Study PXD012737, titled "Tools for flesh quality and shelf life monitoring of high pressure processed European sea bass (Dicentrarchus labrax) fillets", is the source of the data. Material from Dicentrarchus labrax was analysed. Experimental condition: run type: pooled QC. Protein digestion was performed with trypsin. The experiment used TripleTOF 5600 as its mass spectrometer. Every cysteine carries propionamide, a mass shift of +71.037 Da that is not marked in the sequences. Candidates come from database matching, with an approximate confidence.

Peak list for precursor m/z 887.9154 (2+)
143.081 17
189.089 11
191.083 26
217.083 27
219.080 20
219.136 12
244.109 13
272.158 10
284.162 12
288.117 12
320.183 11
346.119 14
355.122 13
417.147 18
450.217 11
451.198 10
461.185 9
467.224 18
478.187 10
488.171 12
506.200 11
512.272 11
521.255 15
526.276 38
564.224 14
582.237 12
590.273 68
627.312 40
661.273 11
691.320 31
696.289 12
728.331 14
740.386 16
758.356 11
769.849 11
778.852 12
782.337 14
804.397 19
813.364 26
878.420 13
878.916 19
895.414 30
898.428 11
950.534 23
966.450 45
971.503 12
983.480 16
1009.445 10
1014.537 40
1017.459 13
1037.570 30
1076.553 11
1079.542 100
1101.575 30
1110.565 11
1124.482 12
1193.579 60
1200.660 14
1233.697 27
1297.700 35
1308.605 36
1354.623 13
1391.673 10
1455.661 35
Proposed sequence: AISEELDHALNDM(+15.99)TSL 0.50; or AISEELDHALNDM(+15.99)TSI 0.50
Mass alone cannot separate the I and L versions.
Neutral mass: 1773.816 Da
Identified fragments (top candidate): 219.136 y2 | 272.158 b3 | 320.183 y3 | 467.224 y4 | 564.224 y5-H2O | 582.237 y5 | 696.289 y6 | 728.331 b13 2+ | 758.356 b7 | 769.849 b14-H2O 2+ | 778.852 b14 2+ | 813.364 b15-H2O 2+ | 878.916 precursor-H2O 2+ | 895.414 b8 | 966.450 b9 | 1017.459 y9 | 1079.542 b10 | 1193.579 b11 | 1308.605 b12 | 1455.661 b13